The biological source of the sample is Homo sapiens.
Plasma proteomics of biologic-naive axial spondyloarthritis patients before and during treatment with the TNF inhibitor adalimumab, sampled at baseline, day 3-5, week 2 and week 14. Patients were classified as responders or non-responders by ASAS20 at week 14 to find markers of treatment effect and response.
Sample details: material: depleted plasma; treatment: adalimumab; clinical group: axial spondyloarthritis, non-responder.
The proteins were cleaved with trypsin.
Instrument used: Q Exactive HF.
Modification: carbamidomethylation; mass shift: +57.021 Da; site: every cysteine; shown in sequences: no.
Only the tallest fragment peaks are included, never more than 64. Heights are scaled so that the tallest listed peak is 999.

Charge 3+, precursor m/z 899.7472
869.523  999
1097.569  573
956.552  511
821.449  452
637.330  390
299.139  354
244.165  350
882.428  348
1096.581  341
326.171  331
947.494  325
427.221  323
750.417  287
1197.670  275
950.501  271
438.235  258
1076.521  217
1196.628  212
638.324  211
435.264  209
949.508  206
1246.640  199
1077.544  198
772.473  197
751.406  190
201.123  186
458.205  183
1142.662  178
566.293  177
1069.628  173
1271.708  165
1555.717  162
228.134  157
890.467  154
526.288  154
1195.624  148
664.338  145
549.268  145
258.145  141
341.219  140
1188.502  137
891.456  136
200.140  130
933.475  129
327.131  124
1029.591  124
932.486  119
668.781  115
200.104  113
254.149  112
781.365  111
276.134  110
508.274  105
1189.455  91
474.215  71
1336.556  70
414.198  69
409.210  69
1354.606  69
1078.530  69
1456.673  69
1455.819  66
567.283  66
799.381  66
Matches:
* YYGGGYGSTQATFM[+15.9949]VFQ[+0.9840]ALAQYQK isolated at M+1	likely
* YYGGGYGSTQ[+0.9840]ATFM[+15.9949]VFQ[+0.9840]ALAQYQK	long shot
Assigned peaks for the leading candidate: 258.145 is y2-NH3 | 299.139 is a2 | 327.131 is b2 | 438.235 is y3 | 549.268 is y4-NH3 | 566.293 is y4 | 637.330 is y5 | 750.417 is y6 | 821.449 is y7 | 933.475 is y8-NH3 | 950.501 is y8 | 1097.569 is y9 | 1188.502 is b12-H2O | 1196.628 is y10 | 1336.556 is b13-NH3